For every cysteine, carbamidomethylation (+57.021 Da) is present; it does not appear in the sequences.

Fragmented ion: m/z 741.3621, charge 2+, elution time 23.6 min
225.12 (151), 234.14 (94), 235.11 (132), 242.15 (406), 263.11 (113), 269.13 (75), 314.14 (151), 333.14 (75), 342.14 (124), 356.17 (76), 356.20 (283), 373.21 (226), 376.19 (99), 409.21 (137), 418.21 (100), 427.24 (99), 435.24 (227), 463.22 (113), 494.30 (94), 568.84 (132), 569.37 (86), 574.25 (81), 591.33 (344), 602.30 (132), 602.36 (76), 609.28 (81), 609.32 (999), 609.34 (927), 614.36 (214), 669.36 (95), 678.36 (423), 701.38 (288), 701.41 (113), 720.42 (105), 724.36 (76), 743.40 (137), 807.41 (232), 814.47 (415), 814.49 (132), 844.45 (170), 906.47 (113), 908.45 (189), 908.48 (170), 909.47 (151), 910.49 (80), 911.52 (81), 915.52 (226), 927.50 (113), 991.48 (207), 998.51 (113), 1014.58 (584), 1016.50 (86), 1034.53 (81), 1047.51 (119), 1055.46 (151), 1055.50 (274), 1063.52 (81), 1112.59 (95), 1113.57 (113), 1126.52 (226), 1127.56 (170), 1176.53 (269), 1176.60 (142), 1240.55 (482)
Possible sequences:
#1 LQNAM(+15.99)TESGVM(+15.99)LR [99%]
PTMs: oxidation on M5 and oxidation on M11 | Precursor error: +5.6 ppm | Bonds covered: 8 of 12 | Protein match: Large ribosomal subunit protein uL18m (Mrpl18, Q9CQL5) | Protein positions: 161-173 | Taxon: Mus musculus | Precursor neutral mass: 1480.710 Da | Residues the ladder does not order: L1-Q2, G9-V10, M11-R13
Labelled peaks:
1240.55,y11
678.36,y6
242.15,b2
591.33,y5
356.20,b3
1055.50,y9
1176.53,b11-H2O
807.41,y7
435.24,y3
1126.52,y10
614.36,y6-CH4SO
908.45,y8
844.45,y8-CH4SO
225.12,b2-NH3
418.21,y3-NH3
427.24,b4

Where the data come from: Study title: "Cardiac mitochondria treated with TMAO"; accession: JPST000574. This one is from Mus musculus. Experimental condition: run type: fraction series; material: cardiac mitochondria; extract: SDS-PAGE in-gel tryptic digest. Proteolytic enzyme: trypsin. The measurements were made on TripleTOF 5600.